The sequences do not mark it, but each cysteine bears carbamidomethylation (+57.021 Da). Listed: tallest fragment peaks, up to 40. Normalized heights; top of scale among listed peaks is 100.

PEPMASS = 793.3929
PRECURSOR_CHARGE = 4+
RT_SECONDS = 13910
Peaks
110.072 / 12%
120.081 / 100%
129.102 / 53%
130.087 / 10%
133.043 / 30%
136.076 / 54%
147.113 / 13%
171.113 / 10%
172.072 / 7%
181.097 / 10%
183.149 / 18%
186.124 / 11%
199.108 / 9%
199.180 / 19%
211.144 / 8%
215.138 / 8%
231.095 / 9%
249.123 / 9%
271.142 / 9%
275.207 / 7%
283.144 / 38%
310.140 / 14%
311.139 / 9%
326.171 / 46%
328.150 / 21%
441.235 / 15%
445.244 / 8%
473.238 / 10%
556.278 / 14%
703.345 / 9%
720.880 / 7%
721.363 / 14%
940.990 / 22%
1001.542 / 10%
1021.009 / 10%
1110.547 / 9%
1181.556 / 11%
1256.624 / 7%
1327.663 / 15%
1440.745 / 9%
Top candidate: FYPLDFTFVCPTEIIAFSDRAEEFKK (90%)
Formula: C150H216N32O42S; Calculated mass: 3169.5471 Da; Mass error: -1.4 ppm; Backbone bonds with an ion: 8 of 25; Species: Homo sapiens; Precursor neutral mass: 3169.542 Da
Peak annotations:
147.113,y1
275.207,y2
1256.624,y10
1327.663,y11
1440.745,y12
720.880,y12^2
940.990,y16^2
1021.009,y17^2
311.139,b2
129.102,y1-H2O
130.087,y1-NH3
445.244,y7-H2O^2
283.144,a2
171.113,PT-CO internal
181.097,PT-H2O internal
183.149,PL-CO internal
199.108,PT internal
211.144,PL internal
231.095,TE internal
249.123,FT internal
310.140,PTE-H2O internal
326.171,PLD internal
328.150,PTE internal
441.235,PTEI internal
473.238,PLDF internal
120.081,imm(F)
133.043,imm(C(cam))
136.076,imm(Y)

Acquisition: Sample from Homo sapiens. Fragmentation method: HCD.